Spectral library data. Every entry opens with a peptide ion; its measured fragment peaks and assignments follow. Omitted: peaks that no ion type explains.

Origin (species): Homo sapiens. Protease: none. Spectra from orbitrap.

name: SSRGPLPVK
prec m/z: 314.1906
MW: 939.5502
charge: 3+
(129.103,36) <y_1-H2O>
(130.087,27) <y_1-NH3>
(147.113,47) <y_1>
(246.182,23) <y_2>
(301.163,7) <int. SRG>
(331.173,11) <b_3>
(343.235,54) <y_3>
(360.200,13) <a_4>
(370.186,11) <b_4-H2O>
(388.195,70) <b_4>
(457.253,32) <a_5>
(467.238,13) <b_5-H2O>
(485.251,22) <b_5>
(570.337,100) <a_6>
(598.333,9) <b_6>
Confidence: 99%

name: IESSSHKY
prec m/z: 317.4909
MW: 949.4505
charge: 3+
(136.076,100) <imm Y>
(147.077,22) <y_2-NH3++>
(182.082,23) <y_1>
(293.151,12) <y_2-NH3>
(294.121,13) <int. SSH-H2O>
(310.177,46) <y_2>
(312.132,22) <int. SSH>
(353.195,16) <int. SHK>
(440.226,24) <int. SSHK>
(447.236,26) <y_3>
(534.268,27) <y_4>
(621.302,56) <y_5>
(708.334,38) <y_6>
(819.364,30) <y_7-H2O>
Confidence: 99%

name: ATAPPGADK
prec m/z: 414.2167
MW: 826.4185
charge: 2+
(129.103,59) <y_1-H2O>
(130.087,7) <y_1-NH3>
(141.103,14) <int. AP-CO>
(145.098,22) <a_2>
(147.113,8) <y_1>
(155.082,39) <b_2-H2O>
(169.098,9) <int. AP>
(173.093,13) <b_2>
(226.119,18) <b_3-H2O>
(262.141,4) <y_2>
(323.172,4) <b_4-H2O>
(333.177,3) <y_3>
(341.147,14) <int. PGAD>
(390.199,8) <y_4>
(438.199,13) <int. PPGAD>
(469.241,6) <y_5-H2O>
(487.253,62) <y_5>
(566.294,8) <b_7>
(584.306,100) <y_6>
(655.344,17) <y_7>
Confidence: 99%

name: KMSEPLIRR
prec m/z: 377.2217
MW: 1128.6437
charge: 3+
(175.120,24) <y_1>
(427.280,5) <y_3-NH3>
(540.364,6) <y_4-NH3>
(637.416,39) <y_5-NH3>
(654.442,88) <y_5>
(765.473,6) <y_6-H2O>
(853.496,9) <y_7-NH3>
(870.520,47) <y_7>
(983.549,7) <y_8-H2O>
(1001.559,100) <y_8>
Confidence: 99%

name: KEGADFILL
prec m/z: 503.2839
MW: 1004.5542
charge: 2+
(120.081,42) <imm F>
(132.102,52) <y_1>
(240.135,6) <b_2-H2O>
(244.094,8) <int. GAD>
(245.187,37) <y_2>
(258.146,7) <b_2>
(386.205,9) <b_4>
(391.162,14) <int. GADF>
(483.221,15) <b_5-H2O>
(501.232,33) <b_5>
(620.306,27) <a_6>
(630.291,16) <b_6-H2O>
(648.301,100) <b_6>
(733.390,51) <a_7>
(743.374,12) <b_7-H2O>
(761.385,84) <b_7>
(846.477,7) <a_8>
(874.471,9) <b_8>
Confidence: 99%

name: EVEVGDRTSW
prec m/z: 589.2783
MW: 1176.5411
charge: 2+
(159.092,5) <imm W>
(201.124,67) <a_2>
(205.098,7) <y_1>
(211.108,21) <b_2-H2O>
(229.119,17) <b_2>
(292.130,4) <y_2>
(329.157,4) <int. GDR>
(340.151,8) <b_3-H2O>
(358.162,6) <b_3>
(532.252,2) <y_4-NH3>
(549.279,15) <y_4>
(664.306,8) <y_5>
(703.316,4) <y_6-H2O>
(721.328,100) <y_6>
(820.397,55) <y_7>
(931.429,16) <y_8-H2O>
(932.419,3) <y_8-NH3>
(949.440,65) <y_8>
(1048.509,3) <y_9>
Confidence: 99%